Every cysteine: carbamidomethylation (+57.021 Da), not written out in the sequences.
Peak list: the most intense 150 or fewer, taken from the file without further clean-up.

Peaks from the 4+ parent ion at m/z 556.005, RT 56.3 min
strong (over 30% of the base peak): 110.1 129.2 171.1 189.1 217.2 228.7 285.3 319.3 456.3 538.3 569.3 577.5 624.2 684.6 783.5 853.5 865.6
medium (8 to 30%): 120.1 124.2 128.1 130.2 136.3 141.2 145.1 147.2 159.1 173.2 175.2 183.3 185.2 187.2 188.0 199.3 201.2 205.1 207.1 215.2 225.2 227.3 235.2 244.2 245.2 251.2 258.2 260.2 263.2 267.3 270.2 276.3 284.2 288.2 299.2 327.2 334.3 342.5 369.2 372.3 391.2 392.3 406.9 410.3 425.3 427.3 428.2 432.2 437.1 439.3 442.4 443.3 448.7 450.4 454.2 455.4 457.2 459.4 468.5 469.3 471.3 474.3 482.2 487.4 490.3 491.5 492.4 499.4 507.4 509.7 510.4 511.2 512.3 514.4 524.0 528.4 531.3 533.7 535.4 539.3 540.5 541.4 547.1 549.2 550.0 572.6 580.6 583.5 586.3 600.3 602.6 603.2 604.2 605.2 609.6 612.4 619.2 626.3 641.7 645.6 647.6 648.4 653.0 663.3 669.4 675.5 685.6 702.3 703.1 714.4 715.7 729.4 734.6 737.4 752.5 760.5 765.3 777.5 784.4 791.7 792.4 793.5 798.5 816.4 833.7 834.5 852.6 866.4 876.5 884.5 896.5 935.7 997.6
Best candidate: TDAGM(ox)FDVSHM(ox)TIVDLHGSR [firm]
Molecular formula: C92H145N27O33S2 | Monoisotopic mass: 2219.9940 Da | Bond coverage: 12 of 19 | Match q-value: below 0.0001 | Observed mass: 2219.991 Da
Peaks accounted for:
175.2	y1
319.3	y3
456.3	y4
228.7	y4^2
569.3	y5
285.3	y5^2
783.5	y7
896.5	y8
997.6	y9
734.6	y13^2
865.6	y15^2
577.5	y15^3
217.2	b2
288.2	b3
853.5	b8
244.2	y2-H2O
270.2	b3-H2O
327.2	b4-H2O
189.1	a2
260.2	a3
684.6	y12^2 or y6
110.1	H immonium
120.1	F immonium
784.4	y7 13C

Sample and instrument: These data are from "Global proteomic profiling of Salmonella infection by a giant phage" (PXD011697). Protease: trypsin. Run on Orbitrap Fusion Lumos. MS2 resolution: low (0.5 m/z tolerance).